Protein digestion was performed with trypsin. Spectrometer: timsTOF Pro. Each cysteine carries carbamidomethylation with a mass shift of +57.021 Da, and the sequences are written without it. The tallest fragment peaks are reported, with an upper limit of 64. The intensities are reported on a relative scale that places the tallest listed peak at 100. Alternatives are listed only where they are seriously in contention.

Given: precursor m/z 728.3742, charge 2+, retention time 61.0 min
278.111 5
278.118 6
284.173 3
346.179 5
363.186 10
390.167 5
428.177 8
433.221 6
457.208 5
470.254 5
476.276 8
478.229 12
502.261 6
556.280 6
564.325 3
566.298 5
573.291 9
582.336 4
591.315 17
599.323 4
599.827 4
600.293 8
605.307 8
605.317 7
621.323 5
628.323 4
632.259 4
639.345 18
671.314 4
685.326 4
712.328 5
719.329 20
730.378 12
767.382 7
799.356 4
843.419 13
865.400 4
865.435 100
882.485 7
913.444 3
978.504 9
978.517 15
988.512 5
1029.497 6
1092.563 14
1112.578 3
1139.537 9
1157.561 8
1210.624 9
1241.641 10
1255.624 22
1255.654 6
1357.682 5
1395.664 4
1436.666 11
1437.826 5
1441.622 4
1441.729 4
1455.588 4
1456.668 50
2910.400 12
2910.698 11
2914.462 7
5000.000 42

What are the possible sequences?
* TVYNLPEYLTDK	0.99

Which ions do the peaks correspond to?
b3-H2O (346.179) | y3 (363.186) | PEY internal (390.167) | y7 2+ (433.221) | y4 (476.276) | b4 (478.229) | b5 (591.315) | y5-H2O (621.323) | y10 2+ (628.323) | y5 (639.345) | PEYLTD internal (719.329) | y7 (865.435) | y8 (978.517) | y9 (1092.563) | y10 (1255.624)

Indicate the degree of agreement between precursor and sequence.
Theory gives m/z 728.3719; the error is then +3.1 ppm.

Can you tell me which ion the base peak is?
Ion y7 is the peak at m/z 865.435: the last 7 residues (PEYLTDK), charge 1+.